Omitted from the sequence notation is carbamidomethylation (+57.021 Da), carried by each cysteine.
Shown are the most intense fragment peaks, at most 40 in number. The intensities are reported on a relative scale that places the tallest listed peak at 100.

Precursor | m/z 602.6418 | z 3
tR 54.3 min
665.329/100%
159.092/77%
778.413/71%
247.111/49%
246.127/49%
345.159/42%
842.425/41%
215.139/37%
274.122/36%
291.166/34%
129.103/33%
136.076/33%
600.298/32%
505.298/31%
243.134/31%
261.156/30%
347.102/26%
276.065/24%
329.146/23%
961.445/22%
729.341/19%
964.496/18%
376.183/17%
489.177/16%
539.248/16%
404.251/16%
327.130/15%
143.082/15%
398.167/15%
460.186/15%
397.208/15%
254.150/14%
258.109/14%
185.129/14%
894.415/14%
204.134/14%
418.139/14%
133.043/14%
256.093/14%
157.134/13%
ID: LEKGEDGLWLCTLSGK (firm)
Modifications: only the fixed ones; Molecular formula: C79H128N20O26S; Calculated mass: 1804.9029 Da; Share of listed intensity explained: 55%; Measured neutral mass: 1804.904 Da; Order taken from the database: L1-E2, K3-G7, G15-K16
Matched peaks: 665.329 (y6), 159.092 (imm. W), 778.413 (y7), 246.127 (int(LC-CO)), 842.425 (b8), 215.139 (a2), 274.122 (int(LC)), 291.166 (y3), 129.103 (y1-H2O), 505.298 (y5), 243.134 (b2), 729.341 (b7), 964.496 (y8), 404.251 (y4), 204.134 (y2), 133.043 (imm. C(cam))

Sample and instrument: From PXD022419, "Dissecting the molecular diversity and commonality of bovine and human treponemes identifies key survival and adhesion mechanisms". Experimental condition: organism: Treponema phagedenis; material: cell pellet. The digestion used trypsin. The mass spectrometer was Q Exactive.